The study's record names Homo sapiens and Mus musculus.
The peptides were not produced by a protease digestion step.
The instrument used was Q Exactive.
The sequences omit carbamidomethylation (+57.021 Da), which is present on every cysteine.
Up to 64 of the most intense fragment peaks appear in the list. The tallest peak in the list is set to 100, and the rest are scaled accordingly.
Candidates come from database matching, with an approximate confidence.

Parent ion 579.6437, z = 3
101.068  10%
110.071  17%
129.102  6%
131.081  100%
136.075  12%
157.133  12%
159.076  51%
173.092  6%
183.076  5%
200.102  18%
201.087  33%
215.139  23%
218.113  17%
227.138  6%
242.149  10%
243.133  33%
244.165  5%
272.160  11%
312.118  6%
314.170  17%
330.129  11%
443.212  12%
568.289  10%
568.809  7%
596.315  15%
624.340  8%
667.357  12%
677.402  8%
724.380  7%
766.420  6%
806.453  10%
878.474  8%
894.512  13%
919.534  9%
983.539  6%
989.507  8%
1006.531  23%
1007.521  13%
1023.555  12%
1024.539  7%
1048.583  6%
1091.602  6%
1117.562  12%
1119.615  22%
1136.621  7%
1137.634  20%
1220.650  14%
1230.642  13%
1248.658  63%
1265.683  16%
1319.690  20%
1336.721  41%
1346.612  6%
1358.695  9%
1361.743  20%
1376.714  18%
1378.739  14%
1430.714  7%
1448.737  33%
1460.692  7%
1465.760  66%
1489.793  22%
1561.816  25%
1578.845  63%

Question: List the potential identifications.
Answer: {"SAIEAELEKVAHQLQA": "99%"}

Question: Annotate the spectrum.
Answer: Imm-H (110.07); a2 (131.08); b2 (159.08); y2-H2O (200.10); y2-NH3 (201.09); IE-CO internal (215.14); y2 (218.11); QL internal (242.15); IE internal (243.13); a3 (244.17); b3 (272.16); EAE-H2O internal (312.12); y3-NH3 (314.17); EAE internal (330.13); IEAE internal (443.21); y5 (596.32); y11-H2O²⁺ (624.34); y6 (667.36); y13-H2O²⁺ (724.38); y7 (766.42); y8 (894.51); y9-NH3 (1006.53); y9 (1023.56); y10-NH3 (1119.62); y11-NH3 (1248.66); y11 (1265.68); y12-NH3 (1319.69); y12 (1336.72); y13-NH3 (1448.74); y13 (1465.76); y14-NH3 (1561.82); y14 (1578.85)

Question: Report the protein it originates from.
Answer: Chromogranin-A (CHGA, P10645, Homo sapiens), residues 438 to 453 (not unique: other genes encoding it, 1).